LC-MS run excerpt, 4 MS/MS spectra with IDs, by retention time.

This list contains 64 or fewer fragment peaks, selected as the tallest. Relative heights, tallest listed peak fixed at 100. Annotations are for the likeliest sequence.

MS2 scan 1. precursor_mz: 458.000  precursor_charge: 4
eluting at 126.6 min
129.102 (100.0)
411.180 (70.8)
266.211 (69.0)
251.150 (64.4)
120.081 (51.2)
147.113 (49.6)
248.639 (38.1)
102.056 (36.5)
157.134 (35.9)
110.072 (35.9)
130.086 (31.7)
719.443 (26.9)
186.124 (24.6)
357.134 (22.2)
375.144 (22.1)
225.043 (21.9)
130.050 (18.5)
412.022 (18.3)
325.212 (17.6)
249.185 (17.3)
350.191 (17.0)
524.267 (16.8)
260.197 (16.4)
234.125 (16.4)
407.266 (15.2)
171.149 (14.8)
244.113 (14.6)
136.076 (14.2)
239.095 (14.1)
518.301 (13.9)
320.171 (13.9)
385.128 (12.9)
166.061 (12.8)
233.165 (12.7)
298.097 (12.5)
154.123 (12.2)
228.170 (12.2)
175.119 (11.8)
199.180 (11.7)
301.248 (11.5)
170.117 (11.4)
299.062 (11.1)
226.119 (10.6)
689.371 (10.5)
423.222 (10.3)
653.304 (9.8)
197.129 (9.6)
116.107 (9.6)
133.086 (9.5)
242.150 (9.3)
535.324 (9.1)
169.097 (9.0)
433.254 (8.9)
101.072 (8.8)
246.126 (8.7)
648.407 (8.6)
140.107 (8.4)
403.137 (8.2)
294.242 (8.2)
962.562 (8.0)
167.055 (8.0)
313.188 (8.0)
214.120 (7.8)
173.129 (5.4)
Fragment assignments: 129.102 = y1-H2O | 411.180 = b3 | 251.150 = b2 | 120.081 = F immonium | 147.113 = y1 | 102.056 = E immonium | 110.072 = H immonium | 130.086 = y1-NH3 | 719.443 = y6 | 524.267 = b4 | 260.197 = y2 | 407.266 = y3 | 518.301 = y4-NH3 | 653.304 = b5 | 535.324 = y4 | 101.072 = Q immonium | 648.407 = y5 | 962.562 = y8 | 313.188 = internal ALQ
Candidate peptides:
- IHC(+57.02)LENVDKALQFLK at M+1: very likely, 90%
Calculated monoisotopic mass: 1826.9713 Da | Share of listed intensity explained: 46% | Neutral mass: 1827.971 Da (M+1 peak)

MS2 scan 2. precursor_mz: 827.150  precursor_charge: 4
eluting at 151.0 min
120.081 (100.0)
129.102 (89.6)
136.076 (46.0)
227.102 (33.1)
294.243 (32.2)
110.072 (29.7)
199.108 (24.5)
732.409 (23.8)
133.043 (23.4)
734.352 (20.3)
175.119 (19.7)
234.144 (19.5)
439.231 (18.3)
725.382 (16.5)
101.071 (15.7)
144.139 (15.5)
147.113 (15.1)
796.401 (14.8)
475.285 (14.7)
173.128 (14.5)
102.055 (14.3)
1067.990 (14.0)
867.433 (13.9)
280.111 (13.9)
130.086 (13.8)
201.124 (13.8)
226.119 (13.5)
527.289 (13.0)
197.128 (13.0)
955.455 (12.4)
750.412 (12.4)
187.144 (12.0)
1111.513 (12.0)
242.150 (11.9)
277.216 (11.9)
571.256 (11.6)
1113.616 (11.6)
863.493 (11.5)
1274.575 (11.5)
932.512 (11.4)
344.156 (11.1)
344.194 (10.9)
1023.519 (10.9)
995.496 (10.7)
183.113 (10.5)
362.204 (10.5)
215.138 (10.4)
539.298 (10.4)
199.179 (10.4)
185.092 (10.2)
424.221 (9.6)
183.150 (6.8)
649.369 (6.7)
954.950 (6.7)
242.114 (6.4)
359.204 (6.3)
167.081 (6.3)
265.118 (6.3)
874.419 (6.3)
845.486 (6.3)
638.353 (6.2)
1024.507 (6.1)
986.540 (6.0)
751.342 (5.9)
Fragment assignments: 120.081 = F immonium | 129.102 = y1-H2O | 136.076 = Y immonium | 227.102 = internal PE | 110.072 = H immonium | 199.108 = internal PE-CO | 732.409 = b7-H2O | 133.043 = C(cam) immonium | 234.144 = y2 | 439.231 = b4 | 725.382 = y6 | 101.071 = Q immonium | 147.113 = y1 | 475.285 = y4 | 102.055 = E immonium | 1067.990 = y19^2 | 130.086 = y1-NH3 | 197.128 = b2-H2O | 955.455 = y17^2 iso1 | 750.412 = b7 | 187.144 = a2 | 1111.513 = y10 | 242.150 = internal IQ | 863.493 = b8 | 1274.575 = y11 | 344.156 = internal TGAN | 344.194 = y3-H2O | 1023.519 = b9 | 362.204 = y3 | 215.138 = b2 | 185.092 = internal SP | 649.369 = b6 | 954.950 = y17^2 | 167.081 = internal SP-H2O | 265.118 = internal YT | 845.486 = b8-H2O | 638.353 = y5
Candidate peptides:
- ITHSPLTIC(+57.02)FPEYTGANKYDEAASYIQSK at M+1: very likely, 90%
Calculated monoisotopic mass: 3303.5758 Da | Share of listed intensity explained: 69% | Neutral mass: 3304.571 Da (M+1 peak)

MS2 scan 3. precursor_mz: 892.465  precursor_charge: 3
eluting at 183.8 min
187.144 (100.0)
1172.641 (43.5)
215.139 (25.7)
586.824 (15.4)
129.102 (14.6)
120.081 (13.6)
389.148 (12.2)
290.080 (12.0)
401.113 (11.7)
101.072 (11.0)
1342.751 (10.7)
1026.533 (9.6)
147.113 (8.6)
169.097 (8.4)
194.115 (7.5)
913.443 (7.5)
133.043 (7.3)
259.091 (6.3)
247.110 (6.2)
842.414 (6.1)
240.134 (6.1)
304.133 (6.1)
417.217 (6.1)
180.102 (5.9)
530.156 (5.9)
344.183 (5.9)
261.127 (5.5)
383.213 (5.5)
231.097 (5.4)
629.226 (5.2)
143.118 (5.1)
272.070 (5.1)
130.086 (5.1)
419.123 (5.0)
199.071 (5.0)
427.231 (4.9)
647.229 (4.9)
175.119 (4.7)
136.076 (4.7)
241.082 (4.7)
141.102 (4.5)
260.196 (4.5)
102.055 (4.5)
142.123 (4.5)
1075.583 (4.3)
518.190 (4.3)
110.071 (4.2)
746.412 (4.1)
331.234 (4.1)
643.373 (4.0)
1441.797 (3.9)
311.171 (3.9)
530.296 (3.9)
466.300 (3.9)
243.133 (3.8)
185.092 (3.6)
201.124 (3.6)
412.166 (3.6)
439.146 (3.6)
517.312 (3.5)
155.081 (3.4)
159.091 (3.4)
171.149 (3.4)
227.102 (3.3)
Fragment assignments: 187.144 = a2 | 1172.641 = y11 | 215.139 = b2 | 586.824 = y11^2 | 129.102 = y1-H2O | 389.148 = internal C(+57.02)EV | 290.080 = internal EC(+57.02) | 401.113 = internal EEC(+57.02)-H2O | 101.072 = Q immonium | 1342.751 = y13 | 147.113 = y1 | 133.043 = C(cam) immonium | 259.091 = internal EE | 247.110 = internal M(+15.99)V | 304.133 = internal M(+15.99)VG | 417.217 = internal LM(+15.99)VG | 344.183 = b3 | 261.127 = internal LM(+15.99) | 231.097 = internal EE-CO | 272.070 = internal EC(+57.02)-H2O | 130.086 = y1-NH3 | 419.123 = internal EEC(+57.02) | 427.231 = internal PGSGK | 241.082 = internal EE-H2O | 260.196 = y2 | 102.055 = E immonium | 1075.583 = y10 | 518.190 = internal EC(+57.02)EV | 746.412 = y6 | 331.234 = y3 | 643.373 = y12^2 | 243.133 = internal IE | 517.312 = y4 | 155.081 = internal PG | 159.091 = W immonium
Candidate peptides:
- TIEEC(+57.02)EVILM(+15.99)VGLPGSGKTQWALK: near certain, 99%
Calculated monoisotopic mass: 2674.3710 Da | Share of listed intensity explained: 71% | Neutral mass: 2674.373 Da

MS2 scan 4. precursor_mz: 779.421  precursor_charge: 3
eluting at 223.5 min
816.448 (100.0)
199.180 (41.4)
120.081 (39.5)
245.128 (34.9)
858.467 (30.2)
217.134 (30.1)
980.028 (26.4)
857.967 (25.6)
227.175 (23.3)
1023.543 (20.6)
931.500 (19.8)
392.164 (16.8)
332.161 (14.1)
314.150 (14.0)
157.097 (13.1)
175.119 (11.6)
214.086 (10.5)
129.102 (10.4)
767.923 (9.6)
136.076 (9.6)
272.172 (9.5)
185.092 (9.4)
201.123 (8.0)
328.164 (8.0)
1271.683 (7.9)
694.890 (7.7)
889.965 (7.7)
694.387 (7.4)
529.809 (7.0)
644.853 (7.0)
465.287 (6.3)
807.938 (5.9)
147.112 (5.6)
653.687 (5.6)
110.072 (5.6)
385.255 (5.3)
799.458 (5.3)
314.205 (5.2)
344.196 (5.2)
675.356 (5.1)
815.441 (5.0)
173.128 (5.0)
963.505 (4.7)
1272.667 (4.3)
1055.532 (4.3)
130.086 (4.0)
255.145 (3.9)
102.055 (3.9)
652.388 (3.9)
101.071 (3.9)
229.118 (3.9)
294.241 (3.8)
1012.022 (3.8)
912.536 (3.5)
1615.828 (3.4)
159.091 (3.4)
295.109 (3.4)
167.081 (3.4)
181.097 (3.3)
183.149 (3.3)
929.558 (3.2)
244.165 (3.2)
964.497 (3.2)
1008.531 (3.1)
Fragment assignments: 816.448 = y13^2 | 199.180 = a2 | 120.081 = F immonium | 245.128 = internal PF | 858.467 = y14-CH4SO^2 iso1 | 217.134 = internal PF-CO | 980.028 = y16-CH4SO^2 | 857.967 = y14-CH4SO^2 | 227.175 = b2 | 1023.543 = y17-CH4SO^2 | 931.500 = y15-CH4SO^2 | 392.164 = internal PFM(+15.99) | 332.161 = internal SPF | 314.150 = internal SPF-H2O | 157.097 = internal SP-CO | 175.119 = y1 | 767.923 = y12^2 | 272.172 = y2 | 185.092 = internal SP | 201.123 = internal LS | 1271.683 = y10-NH3 | 694.890 = y11^2 iso1 | 889.965 = y14^2 | 694.387 = y11^2 | 529.809 = y8^2 | 644.853 = y10^2 | 465.287 = y7^2 | 807.938 = y13-NH3^2 | 385.255 = y3 | 799.458 = y6-NH3 | 314.205 = b3 | 344.196 = internal PFV | 173.128 = internal LS-CO | 963.505 = y15^2 | 1055.532 = y17^2 | 255.145 = y2-NH3 | 102.055 = E immonium | 652.388 = y5-NH3 | 101.071 = Q immonium | 1012.022 = y16^2 | 912.536 = y7-NH3 | 295.109 = internal FM(+15.99) | 167.081 = internal SP-H2O | 929.558 = y7
Candidate peptides:
- LLSPFM(+15.99)PFVTEELFQRLPR: near certain, 99%
Calculated monoisotopic mass: 2335.2399 Da | Share of listed intensity explained: 86% | Neutral mass: 2335.241 Da

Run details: Sample origin: Homo sapiens. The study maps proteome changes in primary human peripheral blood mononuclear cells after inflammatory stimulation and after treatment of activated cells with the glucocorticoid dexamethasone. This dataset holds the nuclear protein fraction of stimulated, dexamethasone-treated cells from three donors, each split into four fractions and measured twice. Experimental condition: material: peripheral blood mononuclear cells; treatment: inflammatory stimulation plus dexamethasone; extract: nuclear proteins; method: Q Exactive LC-MS/MS. Enzyme: trypsin. Fragmentation | HCD.